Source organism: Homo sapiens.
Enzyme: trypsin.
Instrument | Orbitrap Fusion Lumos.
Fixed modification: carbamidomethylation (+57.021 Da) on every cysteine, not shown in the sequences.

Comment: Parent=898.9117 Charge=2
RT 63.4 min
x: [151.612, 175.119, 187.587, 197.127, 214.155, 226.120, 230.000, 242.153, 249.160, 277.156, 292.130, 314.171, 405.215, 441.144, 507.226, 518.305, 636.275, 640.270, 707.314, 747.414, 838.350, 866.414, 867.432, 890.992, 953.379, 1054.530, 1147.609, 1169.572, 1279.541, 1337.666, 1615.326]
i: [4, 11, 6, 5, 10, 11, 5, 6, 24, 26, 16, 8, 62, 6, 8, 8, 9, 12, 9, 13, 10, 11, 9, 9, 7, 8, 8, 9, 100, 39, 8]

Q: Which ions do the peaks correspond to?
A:
mz,ion
214.16,QI-28 internal
226.12,PQ internal
242.15,QI internal
249.16,a2
277.16,b2
292.13,YQ internal
405.22,b3
507.23,y4
518.31,b4
636.28,y5
640.27,y11^2
707.31,y6
838.35,y7
953.38,y8
1279.54,y11

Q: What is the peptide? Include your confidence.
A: LYQIPQTDMAECAEK
Confidence: 99%

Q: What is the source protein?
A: Neurofibromin (NF1, P21359), residues 234 to 248.

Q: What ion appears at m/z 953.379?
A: At m/z 953.379: y8, corresponding to the last 8 residues (DMAECAEK), charge 1+.

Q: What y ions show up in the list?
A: y4, y5, y6, y7, y8 and y11.